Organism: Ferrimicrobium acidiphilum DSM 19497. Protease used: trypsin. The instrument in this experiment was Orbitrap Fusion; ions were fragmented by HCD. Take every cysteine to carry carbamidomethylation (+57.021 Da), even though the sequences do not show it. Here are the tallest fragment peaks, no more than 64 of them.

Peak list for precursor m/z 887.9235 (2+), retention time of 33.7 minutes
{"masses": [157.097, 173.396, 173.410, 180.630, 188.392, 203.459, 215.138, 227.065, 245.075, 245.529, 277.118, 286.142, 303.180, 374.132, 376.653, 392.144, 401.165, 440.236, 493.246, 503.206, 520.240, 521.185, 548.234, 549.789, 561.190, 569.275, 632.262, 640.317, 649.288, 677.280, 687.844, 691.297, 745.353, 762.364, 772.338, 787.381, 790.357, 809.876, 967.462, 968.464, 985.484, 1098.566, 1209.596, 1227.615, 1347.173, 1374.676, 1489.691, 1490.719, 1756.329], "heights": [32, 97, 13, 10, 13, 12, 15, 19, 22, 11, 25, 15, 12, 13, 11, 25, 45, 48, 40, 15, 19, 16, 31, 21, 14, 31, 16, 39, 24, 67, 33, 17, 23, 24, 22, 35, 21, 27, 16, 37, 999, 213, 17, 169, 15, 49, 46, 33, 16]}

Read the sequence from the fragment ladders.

The precursor's neutral mass is 1773.832 Da, given m/z 887.9235 and charge 2+.

Reading the y ions from the C-terminus, with water plus a proton (19.018) as the start:
y2 303.180: +284.162 = possibly Q + R (order not shown)
y3 440.236: +137.056 = H
y4 569.275: +129.039 = E
y5 640.317: +71.042 = A
y6 787.381: +147.064 = F
y8 985.484: +198.103 = possibly P + T (order not shown)
y9 1098.566: +113.082 = L/I
y10 1227.615: +129.049 = E
y11 1374.676: +147.061 = F
y12 1489.691: +115.015 = D
Intact peptide (MH+) less the final y ion: 285.15 = possibly E + R, or V + W (order not shown)

b series, read from the N-terminus, beginning at a proton (1.007):
b? 157.097: +156.090 = possibly R, or G + V (order not shown)
b? 286.142: +129.045 = E
b? 401.165: +115.023 = D
b? 548.234: +147.069 = F
b? 677.280: +129.046 = E
b? 790.357: +113.077 = L/I

Reading, N- to C-terminus: (156.090 Da)EDFEL(198.103 Da)FAEH(284.162 Da) (unresolved stretches are given as masses). L stands for leucine or isoleucine, which have the same mass.

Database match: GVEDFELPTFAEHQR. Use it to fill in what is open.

156.090 Da is GV, whose residues add up to 156.090.
198.103 Da is PT, whose residues add up to 198.100.
284.162 Da is QR, whose residues add up to 284.160.
Calculated mass 1773.832 Da; observed 1773.832 Da.

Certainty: 0.99
Fragment annotation:
157.097,b2
227.065,int(ED-H2O)
245.075,int(ED)
277.118,int(FE)
286.142,b3
303.180,y2
374.132,int(EDF-H2O)
392.144,int(EDF)
401.165,b4
440.236,y3
493.246,y8++
520.240,a5
521.185,int(EDFE)
548.234,b5
549.789,y9++
569.275,y4
640.317,y5
677.280,b6
687.844,y11++
745.353,y12++
762.364,a7
772.338,b7-H2O
787.381,y6
790.357,b7
809.876,y13++
967.462,y8-H2O
968.464,y8-NH3
985.484,y8
1098.566,y9
1209.596,y10-H2O
1227.615,y10
1374.676,y11
1489.691,y12